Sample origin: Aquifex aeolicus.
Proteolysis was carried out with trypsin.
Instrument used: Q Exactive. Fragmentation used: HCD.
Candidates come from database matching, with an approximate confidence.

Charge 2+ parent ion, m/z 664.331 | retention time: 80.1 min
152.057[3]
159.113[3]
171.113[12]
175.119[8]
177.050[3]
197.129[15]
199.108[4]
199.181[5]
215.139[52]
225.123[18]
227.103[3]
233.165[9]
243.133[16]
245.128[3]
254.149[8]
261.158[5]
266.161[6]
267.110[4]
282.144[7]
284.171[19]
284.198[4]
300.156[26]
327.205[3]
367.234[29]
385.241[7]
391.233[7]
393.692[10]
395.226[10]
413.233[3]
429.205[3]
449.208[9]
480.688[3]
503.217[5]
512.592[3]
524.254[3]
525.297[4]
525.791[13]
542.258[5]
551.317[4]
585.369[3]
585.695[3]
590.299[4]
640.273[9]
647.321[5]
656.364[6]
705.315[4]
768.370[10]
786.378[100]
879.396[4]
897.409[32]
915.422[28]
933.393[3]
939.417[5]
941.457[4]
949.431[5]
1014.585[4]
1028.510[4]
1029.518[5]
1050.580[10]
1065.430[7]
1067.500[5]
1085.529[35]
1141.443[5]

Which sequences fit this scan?
ELGIEPFEEHK
Confidence in the match: 99%

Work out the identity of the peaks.
284.171: y_2, 542.258: y_4, 786.378: y_6, 393.692: y_6(2+), 915.422: y_7, 1028.510: y_8, 1085.529: y_9, 243.133: b_2, 300.156: b_3, 266.161: y_2-H2O, 768.370: y_6-H2O, 897.409: y_7-H2O, 449.208: y_7-H2O(2+), 225.123: b_2-H2O, 282.144: b_3-H2O, 395.226: b_4-H2O, 215.139: a_2, 171.113: LG internal, 199.108: EP-CO internal, 227.103: EP internal, 245.128: PF internal, 267.110: EH internal, 284.198: LGI internal, 503.217: EPFE internal, 640.273: PFEEH internal

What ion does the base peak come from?
That's y_6 at m/z 786.378, in other words the last 6 residues (PFEEHK), charge 1+.

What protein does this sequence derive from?
N(4)-bis(aminopropyl)spermidine synthase (bpsA, O67635), residues 84 to 94.

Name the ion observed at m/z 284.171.
The peak at m/z 284.171 is y_2: the last 2 residues (HK), charge 1+.

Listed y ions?
y2, y4, y6, y7, y8 and y9.